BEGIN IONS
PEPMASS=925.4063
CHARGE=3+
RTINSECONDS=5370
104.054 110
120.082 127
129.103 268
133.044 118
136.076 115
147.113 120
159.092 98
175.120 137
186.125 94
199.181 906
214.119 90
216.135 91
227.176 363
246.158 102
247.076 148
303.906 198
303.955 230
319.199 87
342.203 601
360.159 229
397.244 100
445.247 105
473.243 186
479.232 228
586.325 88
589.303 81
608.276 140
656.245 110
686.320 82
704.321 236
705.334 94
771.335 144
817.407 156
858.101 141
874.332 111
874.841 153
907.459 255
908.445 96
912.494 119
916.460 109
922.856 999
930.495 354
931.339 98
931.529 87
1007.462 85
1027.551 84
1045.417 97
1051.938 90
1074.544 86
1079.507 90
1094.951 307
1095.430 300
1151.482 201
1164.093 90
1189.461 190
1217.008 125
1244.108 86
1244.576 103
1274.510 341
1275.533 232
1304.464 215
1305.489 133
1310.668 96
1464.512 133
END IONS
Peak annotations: 147.11: y1, 319.20: y3, 479.23: y4, 608.28: y5, 771.34: y6, 1045.42: y8, 1189.46: y10, 1304.46: y11, 1464.51: y12, 874.33: y14²⁺, 922.86: y15²⁺, 1094.95: y18²⁺, 1151.48: y19²⁺, 1217.01: y20²⁺, 1274.51: y21²⁺, 227.18: b2, 342.20: b3, 473.24: b4, 586.33: b5, 930.50: b8, 1027.55: b9, 1310.67: b11, 129.10: y1-H2O, 912.49: b8-H2O, 199.18: a2, 445.25: a4, 216.14: int(SK), 247.08: int(DM), 360.16: int(LDM), 104.05: imm. M, 133.04: imm. C(cam), 136.08: imm. Y, 159.09: imm. W, 874.84: y14²⁺ iso1
What it could be:
1) LLDMLSKEPPWC[+57.0215]DGSNC[+57.0215]YEC[+57.0215]TAK, 99%
Theoretical neutral mass: 2773.1856 Da
Mass error: +4.1 ppm
Explained intensity: 66%
Bond coverage: 15 of 22
Source protein: Rabankyrin-5 (Ankfy1, Q810B6)
Order not fixed by the main ion series: S6-E8, P10-W11, G14-S15, N16-C17, T21-A22

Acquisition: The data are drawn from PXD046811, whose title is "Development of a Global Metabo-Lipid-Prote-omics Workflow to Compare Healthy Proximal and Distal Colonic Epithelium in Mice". Derived from Mus musculus. Conditions of this sample: genotype: wild type; health: healthy. Digestion of the proteins employed trypsin. Mass spectrometer Q Exactive HF-X, fragmentation HCD.